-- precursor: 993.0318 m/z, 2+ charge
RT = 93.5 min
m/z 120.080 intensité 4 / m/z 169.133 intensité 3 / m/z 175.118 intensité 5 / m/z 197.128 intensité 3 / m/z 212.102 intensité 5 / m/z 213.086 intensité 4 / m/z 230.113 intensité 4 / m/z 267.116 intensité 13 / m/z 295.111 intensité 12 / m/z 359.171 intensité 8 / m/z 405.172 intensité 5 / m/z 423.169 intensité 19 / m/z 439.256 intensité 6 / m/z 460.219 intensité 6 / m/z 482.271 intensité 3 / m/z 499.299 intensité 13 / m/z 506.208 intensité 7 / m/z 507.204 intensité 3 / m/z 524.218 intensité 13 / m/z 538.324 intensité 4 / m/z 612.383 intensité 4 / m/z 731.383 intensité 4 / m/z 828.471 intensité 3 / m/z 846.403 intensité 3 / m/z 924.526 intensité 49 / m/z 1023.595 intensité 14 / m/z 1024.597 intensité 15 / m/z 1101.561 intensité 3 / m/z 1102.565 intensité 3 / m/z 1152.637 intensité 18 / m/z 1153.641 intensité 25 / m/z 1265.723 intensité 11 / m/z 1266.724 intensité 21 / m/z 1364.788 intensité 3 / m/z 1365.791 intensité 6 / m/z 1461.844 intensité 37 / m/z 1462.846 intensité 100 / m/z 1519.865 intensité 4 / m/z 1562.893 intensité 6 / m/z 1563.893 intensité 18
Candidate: M[Oxidation]FQTPVIEVPTNLPNIR
Confidence: 99%
Modified residues: oxidation on M1 | Chemical formula: C89H145N23O26S | Calculated mass: 1984.0452 Da | Precursor error: +1.9 ppm | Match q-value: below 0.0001 | Species: Pisum sativum | Observed mass: 1984.049 Da
What each peak is: imm F = 120.080 | int(PV-CO) = 169.133 | y1 = 175.118 | int(PV) = 197.128 | int(PN) = 212.102 | int(QT) = 230.113 | a2 = 267.116 | b2 = 295.111 | b3-CH4SO = 359.171 | b3 = 423.169 | int(PVIE) = 439.256 | b4-CH4SO = 460.219 | y4-NH3 = 482.271 | y4 = 499.299 | b4-H2O = 506.208 | b4 = 524.218 | int(PVIEV) = 538.324 | y5 = 612.383 | y8 = 924.526 | y9 = 1023.595 | y9 iso1 = 1024.597 | y10 = 1152.637 | y10 iso1 = 1153.641 | y11 = 1265.723 | y12 = 1364.788 | y13 = 1461.844 | y14 = 1562.893

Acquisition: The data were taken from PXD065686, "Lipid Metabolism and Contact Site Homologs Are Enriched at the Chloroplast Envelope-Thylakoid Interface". This sample is of Lathyrus oleraceus origin. Conditions of this sample: material: chloroplast membrane fraction; extract: sucrose gradient membrane fraction, in-gel tryptic digest. Proteins were subjected to digestion with trypsin. Instrument = Orbitrap Eclipse.